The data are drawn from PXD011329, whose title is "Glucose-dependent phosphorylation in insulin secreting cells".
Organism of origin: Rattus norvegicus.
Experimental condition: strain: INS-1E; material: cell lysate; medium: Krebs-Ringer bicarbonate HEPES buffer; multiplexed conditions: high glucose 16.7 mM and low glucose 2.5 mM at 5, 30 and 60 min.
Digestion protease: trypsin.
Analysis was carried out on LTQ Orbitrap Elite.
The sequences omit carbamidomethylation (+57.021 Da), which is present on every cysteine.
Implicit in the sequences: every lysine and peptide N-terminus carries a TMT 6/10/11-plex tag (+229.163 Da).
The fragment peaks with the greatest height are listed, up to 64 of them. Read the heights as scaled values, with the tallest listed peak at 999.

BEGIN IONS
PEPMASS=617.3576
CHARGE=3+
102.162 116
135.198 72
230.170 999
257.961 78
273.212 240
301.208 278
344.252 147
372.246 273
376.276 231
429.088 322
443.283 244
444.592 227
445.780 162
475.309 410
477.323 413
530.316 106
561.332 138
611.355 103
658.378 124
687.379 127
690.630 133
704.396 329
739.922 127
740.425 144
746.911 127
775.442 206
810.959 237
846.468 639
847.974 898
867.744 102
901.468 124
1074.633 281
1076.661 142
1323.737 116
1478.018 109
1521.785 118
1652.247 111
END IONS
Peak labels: 230.170 tag ion, 273.212 a1, 301.208 b1, 344.252 a2, 372.246 b2, 376.276 y1, 443.283 b3, 475.309 y4++, 477.323 y2, 530.316 b4, 561.332 y6++, 611.355 p-H2O+++, 658.378 b6, 687.379 b11++, 704.396 y10++, 739.922 y11++, 740.425 y11++ M+1, 775.442 y12++, 901.468 b9
Interpretation: AAASGAAGDKDTK
Confidence: almost certain
Close rivals: nothing close
Modified residues: only the fixed ones
Formula: C70[13C]12H139N18[15N]3O26
Bonds covered: 9 of 12
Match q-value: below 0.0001
Source protein: Cytoskeleton-associated protein 5 (Ckap5, A0A8I6ALB1)
Position in protein: 521-533
Organism: Rattus norvegicus
Precursor neutral mass: 1849.051 Da